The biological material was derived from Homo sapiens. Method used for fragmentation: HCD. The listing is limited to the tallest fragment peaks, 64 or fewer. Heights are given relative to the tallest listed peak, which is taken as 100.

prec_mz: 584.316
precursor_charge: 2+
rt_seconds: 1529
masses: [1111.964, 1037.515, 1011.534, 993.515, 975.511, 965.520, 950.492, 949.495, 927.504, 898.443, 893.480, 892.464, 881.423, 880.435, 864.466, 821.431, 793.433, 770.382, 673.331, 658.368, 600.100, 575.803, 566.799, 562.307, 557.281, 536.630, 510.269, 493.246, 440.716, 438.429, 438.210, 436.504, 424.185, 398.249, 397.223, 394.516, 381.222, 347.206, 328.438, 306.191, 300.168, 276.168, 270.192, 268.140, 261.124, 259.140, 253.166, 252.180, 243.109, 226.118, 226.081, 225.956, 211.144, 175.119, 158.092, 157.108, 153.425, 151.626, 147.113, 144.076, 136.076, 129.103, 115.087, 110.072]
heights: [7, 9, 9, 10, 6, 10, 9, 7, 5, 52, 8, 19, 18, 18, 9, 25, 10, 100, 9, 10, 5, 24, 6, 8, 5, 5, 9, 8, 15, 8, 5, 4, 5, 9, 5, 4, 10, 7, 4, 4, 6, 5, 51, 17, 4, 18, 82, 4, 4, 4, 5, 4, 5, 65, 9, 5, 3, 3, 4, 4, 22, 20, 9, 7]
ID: LRQPYYATR
Certainty: 99%
Monoisotopic mass: 1166.6196 Da | Protein match: Tyrosine-protein phosphatase non-receptor type 6 (PTPN6, P29350) | Residues: 209-217 | Organism: Homo sapiens | Measured neutral mass: 1166.617 Da
Peaks accounted for: 136.08 [Y immonium], 157.11 [y1-H2O], 158.09 [y1-NH3], 175.12 [y1], 226.12 [int. QP], 252.18 [b2-H2O], 253.17 [b2-NH3], 259.14 [y2-NH3], 261.12 [int. PY], 270.19 [b2], 276.17 [y2], 347.21 [y3], 381.22 [b3-NH3], 398.25 [b3], 424.19 [int. PYY], 440.72 [y7-H2O++], 493.25 [y4-NH3], 510.27 [y4], 575.80 [precursor-NH3++], 658.37 [b5], 673.33 [y5], 770.38 [y6], 793.43 [a6], 821.43 [b6], 880.44 [y7-H2O], 881.42 [y7-NH3], 892.46 [b7], 898.44 [y7], 965.52 [a8], 975.51 [b8-H2O], 993.52 [b8], 1037.52 [y8-NH3]